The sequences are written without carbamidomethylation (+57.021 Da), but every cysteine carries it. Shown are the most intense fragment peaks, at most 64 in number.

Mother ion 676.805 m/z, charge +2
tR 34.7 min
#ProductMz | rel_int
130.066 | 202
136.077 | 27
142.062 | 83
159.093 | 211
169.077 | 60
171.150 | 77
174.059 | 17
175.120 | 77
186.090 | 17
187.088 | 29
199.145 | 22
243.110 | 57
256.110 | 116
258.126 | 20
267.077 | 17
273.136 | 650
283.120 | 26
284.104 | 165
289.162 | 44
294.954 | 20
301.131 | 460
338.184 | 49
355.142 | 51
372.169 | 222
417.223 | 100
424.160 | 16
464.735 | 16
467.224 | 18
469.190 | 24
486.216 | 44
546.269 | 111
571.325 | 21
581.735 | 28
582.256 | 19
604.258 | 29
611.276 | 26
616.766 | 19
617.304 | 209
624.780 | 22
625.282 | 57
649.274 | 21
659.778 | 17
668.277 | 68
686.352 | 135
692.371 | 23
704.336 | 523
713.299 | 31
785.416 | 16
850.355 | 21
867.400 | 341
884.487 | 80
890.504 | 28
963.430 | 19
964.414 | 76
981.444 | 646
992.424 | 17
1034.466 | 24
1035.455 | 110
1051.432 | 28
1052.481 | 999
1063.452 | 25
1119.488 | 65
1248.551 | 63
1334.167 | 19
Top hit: NWANYSAEQNR - high
Calculated monoisotopic mass: 1351.5905 Da
Bond coverage: 9 of 10
From protein: Gap junction alpha-1 protein (GJA1, P17302)
Neutral mass: 1351.595 Da
Assigned peaks: y9 = 1052.48, a2 = 273.14, y8 = 981.44, y6 = 704.34, b2 = 301.13, y7 = 867.40, b3 = 372.17, imm W = 159.09, y5 = 617.30, b2-NH3 = 284.10, y4 = 546.27, y9-NH3 = 1035.46, y3 = 417.22, y1 = 175.12, y8-NH3 = 964.41, internal QN = 243.11, b3-NH3 = 355.14, b4 = 486.22, y2 = 289.16, imm Y = 136.08, y10-NH3^2 = 611.28, b2-H2O = 283.12, b4-NH3 = 469.19, y9-H2O = 1034.47, b5 = 649.27, internal WA = 258.13, y8-H2O = 963.43, internal AN = 186.09

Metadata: The biological source of the sample is Homo sapiens. Peptide fragmentation: HCD.